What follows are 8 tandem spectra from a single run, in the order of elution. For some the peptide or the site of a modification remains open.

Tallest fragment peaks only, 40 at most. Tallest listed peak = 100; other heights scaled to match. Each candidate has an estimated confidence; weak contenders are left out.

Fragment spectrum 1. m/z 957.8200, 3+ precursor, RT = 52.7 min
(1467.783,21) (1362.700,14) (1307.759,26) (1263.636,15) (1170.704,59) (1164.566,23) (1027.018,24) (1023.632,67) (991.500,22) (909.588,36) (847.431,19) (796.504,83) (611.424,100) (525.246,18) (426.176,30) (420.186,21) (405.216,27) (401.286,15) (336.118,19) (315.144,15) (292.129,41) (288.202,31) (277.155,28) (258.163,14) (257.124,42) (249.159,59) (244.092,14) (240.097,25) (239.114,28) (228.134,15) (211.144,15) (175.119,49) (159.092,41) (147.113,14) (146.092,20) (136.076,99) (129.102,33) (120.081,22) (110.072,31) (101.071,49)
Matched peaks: y(1) = 175.12; y(2) = 288.20; y(3) = 401.29; y(5) = 611.42; y(7) = 796.50; y(8) = 909.59; y(9) = 1023.63; y(10) = 1170.70; y(11) = 1307.76; y(12) = 1467.78; y(17)²⁺ = 991.50; y(18)²⁺ = 1027.02; b(2) = 277.16; b(3) = 405.22; y(14)-NH3²⁺ = 847.43; a(2) = 249.16; int. PL = 211.14; int. NL = 228.13; int. DQ = 244.09; int. QQ = 257.12; int. YQ = 292.13; int. QW = 315.14; int. YQQ = 420.19; Imm-Q = 101.07; Imm-H = 110.07; Imm-F = 120.08; Imm-Y = 136.08; Imm-W = 159.09
Leading candidate: IYQQWVAGVDQDC[+57.0215]HFNLGQPLILR selected as M+1
ID confidence: good, 90%
Residues the ladder does not order: I1-Y2, Q4-V6, G8-D12, G18-Q19, P20-L21

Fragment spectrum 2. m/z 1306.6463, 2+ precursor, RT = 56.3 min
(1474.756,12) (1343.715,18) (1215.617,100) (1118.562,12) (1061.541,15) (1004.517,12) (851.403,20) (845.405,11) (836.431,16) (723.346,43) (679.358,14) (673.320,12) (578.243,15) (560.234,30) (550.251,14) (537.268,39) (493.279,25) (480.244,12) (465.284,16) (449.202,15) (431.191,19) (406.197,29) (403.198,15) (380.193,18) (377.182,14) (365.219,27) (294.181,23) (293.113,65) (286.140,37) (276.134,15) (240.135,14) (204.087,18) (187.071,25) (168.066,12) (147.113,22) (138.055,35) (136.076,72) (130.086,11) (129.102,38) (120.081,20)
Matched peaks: y(1) = 147.11; y(2) = 294.18; y(3) = 365.22; y(4) = 480.24; y(5) = 537.27; y(6) = 723.35; y(7) = 836.43; y(9) = 1004.52; y(10) = 1061.54; y(11) = 1118.56; y(12) = 1215.62; y(13) = 1343.72; y(14) = 1474.76; b(2) = 187.07; b(3) = 286.14; b(4) = 449.20; b(5) = 578.24; y(1)-H2O = 129.10; y(1)-NH3 = 130.09; b(4)-H2O = 431.19; b(5)-H2O = 560.23; b(6)-H2O = 673.32; b(8)-H2O = 845.41; a(5) = 550.25; int. FQ = 276.13; int. YE = 293.11; int. TFQ = 377.18; int. PGGPA = 380.19; int. YEL = 406.20; int. PGGPAL = 493.28; Imm-F = 120.08; Imm-Y = 136.08
Leading candidate: EGVYELATFQMKPGGPALWGDAFK
ID confidence: firm, 99%
Residues the ladder does not order: E1-G2, L6-Q10, P16-A17

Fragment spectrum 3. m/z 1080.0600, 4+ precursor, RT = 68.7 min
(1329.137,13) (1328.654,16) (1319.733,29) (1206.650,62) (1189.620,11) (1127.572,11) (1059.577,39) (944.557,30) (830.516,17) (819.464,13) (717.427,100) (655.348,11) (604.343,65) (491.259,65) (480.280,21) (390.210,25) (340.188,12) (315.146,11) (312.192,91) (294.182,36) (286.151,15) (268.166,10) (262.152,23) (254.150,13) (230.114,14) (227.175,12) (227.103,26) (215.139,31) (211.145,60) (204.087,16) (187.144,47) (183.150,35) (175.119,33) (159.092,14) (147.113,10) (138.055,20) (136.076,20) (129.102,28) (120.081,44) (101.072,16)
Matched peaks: y(1) = 175.12; y(2) = 262.15; y(3) = 390.21; y(4) = 491.26; y(5) = 604.34; y(6) = 717.43; y(7) = 830.52; y(8) = 944.56; y(9) = 1059.58; y(10) = 1206.65; y(11) = 1319.73; b(2) = 215.14; b(3) = 312.19; y(10)-NH3 = 1189.62; b(3)-H2O = 294.18; a(2) = 187.14; int. LP-CO = 183.15; int. LP = 211.15; int. PE = 227.10; int. LL = 227.18; int. TQ = 230.11; int. PEI = 340.19; int. PLTPA = 480.28; int. PAPEIF = 655.35; Imm-Q = 101.07; Imm-F = 120.08
Leading candidate: TLPLTPAPEIFGMNANADITKDQSETQLLFDNILLTQSR selected as M+1
ID confidence: good, 85%
Residues the ladder does not order: T1-L2, L4-L28

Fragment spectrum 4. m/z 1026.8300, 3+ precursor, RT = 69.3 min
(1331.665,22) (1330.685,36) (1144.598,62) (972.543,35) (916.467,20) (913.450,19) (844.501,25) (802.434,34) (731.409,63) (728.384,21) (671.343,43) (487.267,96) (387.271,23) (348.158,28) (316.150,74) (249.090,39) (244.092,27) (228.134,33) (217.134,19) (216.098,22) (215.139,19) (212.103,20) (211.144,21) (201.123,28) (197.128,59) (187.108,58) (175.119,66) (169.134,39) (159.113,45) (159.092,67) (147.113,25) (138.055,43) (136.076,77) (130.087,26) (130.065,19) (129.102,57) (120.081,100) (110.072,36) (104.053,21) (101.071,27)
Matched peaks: y(1) = 175.12; y(3) = 387.27; y(6) = 731.41; y(7) = 844.50; y(8) = 972.54; y(10) = 1144.60; y(11) = 1330.69; b(2) = 249.09; b(3) = 348.16; Imm-Q = 101.07; Imm-M = 104.05; Imm-F = 120.08; Imm-W = 159.09
Leading candidate: M[+15.9949]TVFIDDINMPVINEWGDQITNEIVR
ID confidence: good, 85%
Residues the ladder does not order: M1-T2, F4-E15, G17-D18, T21-E23, I24-V25

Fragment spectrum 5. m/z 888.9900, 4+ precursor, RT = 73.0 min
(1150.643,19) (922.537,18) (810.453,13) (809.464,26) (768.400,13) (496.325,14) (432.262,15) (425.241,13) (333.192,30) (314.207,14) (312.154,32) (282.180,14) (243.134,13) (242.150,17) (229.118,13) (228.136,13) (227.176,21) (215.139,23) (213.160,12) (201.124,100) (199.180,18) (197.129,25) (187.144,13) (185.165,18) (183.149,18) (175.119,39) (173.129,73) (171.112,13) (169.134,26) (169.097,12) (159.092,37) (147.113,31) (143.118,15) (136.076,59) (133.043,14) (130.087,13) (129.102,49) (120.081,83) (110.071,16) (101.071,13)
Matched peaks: y(1) = 147.11; y(2) = 333.19; y(3) = 432.26; y(6) = 809.46; y(7) = 922.54; y(9) = 1150.64; b(2) = 201.12; b(3) = 314.21; y(1)-H2O = 129.10; y(1)-NH3 = 130.09; a(2) = 173.13; int. PA = 169.10; int. PV-CO = 169.13; int. IV-CO = 185.17; int. LT-CO = 187.14; int. PV = 197.13; int. II-CO = 199.18; int. IV = 213.16; int. LT = 215.14; int. II = 227.18; int. DI = 229.12; int. IPA = 282.18; int. PVD = 312.15; int. PVDI = 425.24; Imm-H = 110.07; Imm-C(cam) = 133.04; Imm-Y = 136.08; Imm-W = 159.09
Leading candidate: SIIPAIVHYSPDC[+57.0215]KILVVSNPVDILTYIVWK
ID confidence: good, 90%
Residues the ladder does not order: S1-I2, P4-V22, D23-I24, T26-I28

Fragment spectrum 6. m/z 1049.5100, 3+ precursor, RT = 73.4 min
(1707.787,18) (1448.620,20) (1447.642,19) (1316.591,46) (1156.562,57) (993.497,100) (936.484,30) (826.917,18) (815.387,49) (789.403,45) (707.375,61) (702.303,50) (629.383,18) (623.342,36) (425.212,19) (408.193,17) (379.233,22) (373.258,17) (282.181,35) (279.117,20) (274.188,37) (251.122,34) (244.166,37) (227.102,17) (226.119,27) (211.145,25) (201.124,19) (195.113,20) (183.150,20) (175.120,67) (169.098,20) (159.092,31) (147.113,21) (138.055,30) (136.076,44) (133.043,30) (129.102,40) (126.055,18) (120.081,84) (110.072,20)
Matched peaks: y(1) = 175.12; y(2) = 274.19; y(3) = 373.26; y(6) = 789.40; y(7) = 936.48; y(8) = 993.50; y(9) = 1156.56; y(10) = 1316.59; y(11) = 1447.64; y(13) = 1707.79; int. PA = 169.10; int. FM-CO = 251.12; int. FM = 279.12; int. PAL = 282.18; Imm-F = 120.08; Imm-C(cam) = 133.04; Imm-Y = 136.08
Leading candidate: GTSPALIANIAEN[+0.9840]SVLFMC[+57.0215]YGFC[+57.0215]QQVVR
ID confidence: tentative, 50%
Other possibilities: GTSPALIAN[+0.9840]IAENSVLFMC[+57.0215]YGFC[+57.0215]QQVVR - tentative, 40%
Positional isomers that this scan does not fully resolve.

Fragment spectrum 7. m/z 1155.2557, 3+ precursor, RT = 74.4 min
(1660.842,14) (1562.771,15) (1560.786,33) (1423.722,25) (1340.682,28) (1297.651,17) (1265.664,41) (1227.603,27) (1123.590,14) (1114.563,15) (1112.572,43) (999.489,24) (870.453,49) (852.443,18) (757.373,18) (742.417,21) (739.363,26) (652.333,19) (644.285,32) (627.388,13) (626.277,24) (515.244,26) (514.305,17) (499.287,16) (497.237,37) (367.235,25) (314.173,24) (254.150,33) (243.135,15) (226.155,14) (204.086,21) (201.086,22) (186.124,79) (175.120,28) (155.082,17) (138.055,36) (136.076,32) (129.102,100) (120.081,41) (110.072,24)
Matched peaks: y(1) = 175.12; y(8) = 999.49; y(9) = 1112.57; y(10) = 1227.60; y(11) = 1340.68; b(5) = 515.24; b(6) = 644.29; b(7) = 757.37; b(8) = 870.45; b(11) = 1123.59; b(23)²⁺ = 1297.65; y(12)-CH4SO = 1423.72; y(13)-CH4SO = 1560.79; b(5)-H2O = 497.24; b(6)-H2O = 626.28; b(7)-H2O = 739.36; b(8)-H2O = 852.44; int. PG = 155.08; int. GK = 186.12; int. AE = 201.09; int. EI = 243.14; int. PGV = 254.15; int. IPGV = 367.24; int. PGVLF = 514.31; int. PGVLFI = 627.39; Imm-H = 110.07; Imm-F = 120.08
Leading candidate: EEGKAEIIPGVLFIDEVHM[+15.9949]LDIESFSFLNR
ID confidence: good, 90%
Residues the ladder does not order: E1-A5, P9-V11, L12-M19, S24-N29

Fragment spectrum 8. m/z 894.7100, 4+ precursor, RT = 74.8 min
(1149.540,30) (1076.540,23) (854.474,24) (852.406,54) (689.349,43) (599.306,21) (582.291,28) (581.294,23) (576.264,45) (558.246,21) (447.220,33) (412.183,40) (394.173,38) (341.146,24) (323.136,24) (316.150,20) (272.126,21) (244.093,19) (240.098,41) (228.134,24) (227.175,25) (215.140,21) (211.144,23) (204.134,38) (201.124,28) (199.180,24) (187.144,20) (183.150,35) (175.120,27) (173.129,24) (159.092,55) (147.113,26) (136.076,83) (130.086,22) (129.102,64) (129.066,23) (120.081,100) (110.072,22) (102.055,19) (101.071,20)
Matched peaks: y(1) = 147.11; y(2) = 204.13; y(4) = 447.22; y(5) = 576.26; y(6) = 689.35; y(7) = 852.41; y(1)-H2O = 129.10; y(1)-NH3 = 130.09; y(3)-NH3 = 316.15; y(5)-H2O = 558.25; b(3)-H2O = 272.13; b(6)-H2O = 599.31; int. PIENQ = 582.29; Imm-Q = 101.07; Imm-E = 102.06; Imm-Y = 136.08; Imm-W = 159.09
Leading candidate: TSTVDLPIENQLLWQIDREMLNLYIENEGK selected as M+1
ID confidence: tentative, 60%

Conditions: In terms of species, the sample is from Homo sapiens. Conditions of this sample: material: ejaculated spermatozoa. Cleavage enzyme: trypsin. Fragmentation used: HCD.